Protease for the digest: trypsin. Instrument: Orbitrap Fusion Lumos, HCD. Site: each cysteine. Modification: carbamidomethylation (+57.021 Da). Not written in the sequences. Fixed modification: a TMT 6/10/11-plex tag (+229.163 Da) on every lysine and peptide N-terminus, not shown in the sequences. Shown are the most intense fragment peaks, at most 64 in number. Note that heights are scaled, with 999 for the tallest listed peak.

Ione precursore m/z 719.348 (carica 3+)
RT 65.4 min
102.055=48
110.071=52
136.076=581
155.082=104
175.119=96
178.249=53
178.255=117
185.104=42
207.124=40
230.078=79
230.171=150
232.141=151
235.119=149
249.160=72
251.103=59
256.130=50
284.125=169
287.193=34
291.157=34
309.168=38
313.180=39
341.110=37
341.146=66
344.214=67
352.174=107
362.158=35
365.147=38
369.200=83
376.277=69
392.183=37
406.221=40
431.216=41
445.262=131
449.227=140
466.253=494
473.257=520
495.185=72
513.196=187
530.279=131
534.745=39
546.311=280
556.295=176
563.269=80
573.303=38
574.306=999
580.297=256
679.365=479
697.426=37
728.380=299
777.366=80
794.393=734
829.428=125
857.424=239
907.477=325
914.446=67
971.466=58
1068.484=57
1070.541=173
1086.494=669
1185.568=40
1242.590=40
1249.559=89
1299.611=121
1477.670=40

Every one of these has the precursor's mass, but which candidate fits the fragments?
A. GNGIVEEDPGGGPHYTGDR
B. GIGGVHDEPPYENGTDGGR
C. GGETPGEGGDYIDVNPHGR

It's C: GGETPGEGGDYIDVNPHGR. b and y ions with a match: 2 for A, 3 for B and 24 for C.

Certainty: 0.99
Assignments:
b4	574.306
y7	794.393
b10	1086.494
imm(Y)	136.076
b3	473.257
y4	466.253
y6	679.365
y8	907.477
b6	728.380
a4	546.311
y5	580.297
b7	857.424
int. PGEGGD	513.196
b4-H2O	556.295
y9	1070.541
int. PGE	284.125
y2	232.141
cleaved tag	230.171
int. PH	235.119
y4-NH3	449.227
a3	445.262
a7	829.428
y12	1299.611
y3-NH3	352.174
int. PG	155.082
y1	175.119
b11	1249.559
y3	369.200
y7-NH3	777.366
y5-NH3	563.269
int. GGD	230.078
b2	344.214
b8	914.446
int. PGEG	341.146
b9	971.466
b10-H2O	1068.484
imm(H)	110.071
int. TPG	256.130
imm(E)	102.055
y3^2	185.104
y11	1242.590
int. PH-CO	207.124
y10	1185.568
b13	1477.670
int. DYI	392.183
b1	287.193